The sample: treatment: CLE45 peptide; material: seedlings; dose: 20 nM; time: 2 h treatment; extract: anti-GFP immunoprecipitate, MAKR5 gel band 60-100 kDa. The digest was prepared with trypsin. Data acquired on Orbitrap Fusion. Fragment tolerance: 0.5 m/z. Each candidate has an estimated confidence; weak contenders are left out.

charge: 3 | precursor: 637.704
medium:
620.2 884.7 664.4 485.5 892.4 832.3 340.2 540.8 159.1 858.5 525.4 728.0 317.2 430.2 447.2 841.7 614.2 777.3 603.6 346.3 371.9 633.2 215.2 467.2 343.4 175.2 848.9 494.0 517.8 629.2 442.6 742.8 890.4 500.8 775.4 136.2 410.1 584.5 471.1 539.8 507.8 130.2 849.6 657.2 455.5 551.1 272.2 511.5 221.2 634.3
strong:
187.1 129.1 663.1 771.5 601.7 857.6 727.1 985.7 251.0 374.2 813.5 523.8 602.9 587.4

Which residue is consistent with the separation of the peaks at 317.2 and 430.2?
With a residue mass of 113.1, leucine or isoleucine (L/I) matches the gap of 113.0.

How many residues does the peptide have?
It has 17 residues.

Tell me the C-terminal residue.
K (lysine).

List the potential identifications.
KTIEDPEIKGWLALGIK (99%)

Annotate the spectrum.
317.2 [y3] | 430.2 [y4] | 857.6 [y8] | 985.7 [y9] | 663.1 [y12++] | 442.6 [y12+++] | 841.7 [y15++] | 892.4 [y16++] | 343.4 [b3] | 587.4 [b5] | 813.5 [b7] | 129.1 [y1-H2O] | 159.1 [imm W] | 858.5 [y8 13C]

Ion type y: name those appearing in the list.
y3, y4, y8, y9, y12, y15 and y16.

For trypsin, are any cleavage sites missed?
Yes: after K1 and K9 (2 in all).

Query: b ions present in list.
b3, b5 and b7.